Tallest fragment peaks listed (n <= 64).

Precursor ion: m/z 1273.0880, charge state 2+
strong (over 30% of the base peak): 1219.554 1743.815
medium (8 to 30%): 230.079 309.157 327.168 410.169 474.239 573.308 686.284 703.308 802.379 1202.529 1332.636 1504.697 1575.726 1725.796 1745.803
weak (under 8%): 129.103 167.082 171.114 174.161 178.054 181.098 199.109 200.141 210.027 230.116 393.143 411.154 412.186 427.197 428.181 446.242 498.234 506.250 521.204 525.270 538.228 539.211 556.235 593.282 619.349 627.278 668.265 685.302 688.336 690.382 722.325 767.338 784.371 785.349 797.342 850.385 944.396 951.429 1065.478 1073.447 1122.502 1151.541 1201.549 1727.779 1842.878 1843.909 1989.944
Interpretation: DNPTQFVPAAGDIPGNTQESTEEK (99%)
Modifications: none; Chemical formula: C107H165N29O43; Theoretical neutral mass: 2544.1616 Da; Precursor error: -0.1 ppm; Bonds covered: 16 of 23; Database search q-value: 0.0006; Observed mass: 2544.161 Da
Assigned peaks: 506.25 -> y4 | 593.28 -> y5 | 722.33 -> y6 | 850.39 -> y7 | 951.43 -> y8 | 1065.48 -> y9 | 1122.50 -> y10 | 1219.55 -> y11 | 1332.64 -> y12 | 1504.70 -> y14 | 1575.73 -> y15 | 1743.82 -> y17 | 1842.88 -> y18 | 1989.94 -> y19 | 230.08 -> b2 | 428.18 -> b4 | 556.24 -> b5 | 703.31 -> b6 | 802.38 -> b7 | 129.10 -> y1-H2O | 1201.55 -> y11-H2O | 1202.53 -> y11-NH3 | 1725.80 -> y17-H2O | 410.17 -> b4-H2O | 411.15 -> b4-NH3 | 538.23 -> b5-H2O | 539.21 -> b5-NH3 | 685.30 -> b6-H2O | 686.28 -> b6-NH3 | 784.37 -> b7-H2O | 785.35 -> b7-NH3 | 171.11 -> internal PT-CO | 181.10 -> internal PT-H2O | 199.11 -> internal PT | 230.12 -> internal TQ | 309.16 -> internal PTQ-H2O | 327.17 -> internal PTQ | 412.19 -> internal PAAGD | 474.24 -> internal PTQF | 498.23 -> internal PGNTQ | 525.27 -> internal PAAGDI | 573.31 -> internal PTQFV | 627.28 -> internal PGNTQE

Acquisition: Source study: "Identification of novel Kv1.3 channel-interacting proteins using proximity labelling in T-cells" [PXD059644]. Sample from Homo sapiens. Sample conditions: strain: Jurkat clone E6-1; material: cells; medium: RPMI-1640 with 10% FBS. Digestion of the proteins employed trypsin. The instrument was Q Exactive. Fragment m/z values are singly charged equivalents where a charge could be assigned, and as recorded otherwise.